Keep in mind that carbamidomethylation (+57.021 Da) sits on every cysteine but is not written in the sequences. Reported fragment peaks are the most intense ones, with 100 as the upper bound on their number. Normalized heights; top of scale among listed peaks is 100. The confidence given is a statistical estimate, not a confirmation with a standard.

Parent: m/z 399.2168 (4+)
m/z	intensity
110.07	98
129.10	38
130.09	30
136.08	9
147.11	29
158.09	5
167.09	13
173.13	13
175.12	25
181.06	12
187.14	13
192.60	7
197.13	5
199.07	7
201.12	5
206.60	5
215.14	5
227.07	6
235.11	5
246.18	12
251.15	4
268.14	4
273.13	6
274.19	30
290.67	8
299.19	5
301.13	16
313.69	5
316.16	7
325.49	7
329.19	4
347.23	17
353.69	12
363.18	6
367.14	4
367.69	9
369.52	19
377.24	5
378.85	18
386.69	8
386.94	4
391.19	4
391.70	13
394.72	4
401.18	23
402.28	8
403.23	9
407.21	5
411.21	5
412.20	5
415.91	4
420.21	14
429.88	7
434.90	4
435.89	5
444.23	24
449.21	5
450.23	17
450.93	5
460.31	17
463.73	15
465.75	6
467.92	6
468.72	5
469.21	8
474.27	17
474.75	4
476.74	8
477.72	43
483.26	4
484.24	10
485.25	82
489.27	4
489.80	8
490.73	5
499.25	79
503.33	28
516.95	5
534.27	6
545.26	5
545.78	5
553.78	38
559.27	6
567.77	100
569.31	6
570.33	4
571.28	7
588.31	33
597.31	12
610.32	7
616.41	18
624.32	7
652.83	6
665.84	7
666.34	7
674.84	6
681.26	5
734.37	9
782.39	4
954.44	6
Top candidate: REDSQRPGAHLTVK 99%
Molecular formula: C66H112N24O22 | Calculated monoisotopic mass: 1592.8383 Da | Error: -0.1 ppm | Explained intensity: 42% | Bond coverage: 9 of 13 | Stretches of unproven order: R1-D3, S4-Q5, P7-G8
Labelled peaks: immonium H 110.07; y1-H2O 129.10; y1-NH3 130.09; y1 147.11; y2 246.18; b2-H2O 268.14; y5++ 299.19; y3 347.23; b10+++ 378.85; b6++ 386.69; precursor-H2O++++ 394.72; b3 401.18; y8-NH3++ 403.23; b12+++ 450.23; y4 460.31; b8++ 463.73; b13+++ 483.26; y9++ 489.80; b9-NH3++ 490.73; b9++ 499.25; b10-NH3++ 559.27; b10++ 567.77; b11++ 624.32; b12-H2O++ 665.84; b12-H2O++ M+1 666.34; b12++ 674.84

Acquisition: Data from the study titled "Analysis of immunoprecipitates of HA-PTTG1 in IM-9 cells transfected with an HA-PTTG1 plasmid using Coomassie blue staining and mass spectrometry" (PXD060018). The analysed material came from Homo sapiens. Sample details: strain: IM-9; material: cells; genotype: overexpression of HA-PTTG1; treatment: anti-HA immunoprecipitation (bait HA-PTTG1); extract: anti-HA agarose immunoprecipitate, SDS-PAGE gel bands. The sample was digested using trypsin. Mass spectrometer LTQ Orbitrap, fragmentation HCD.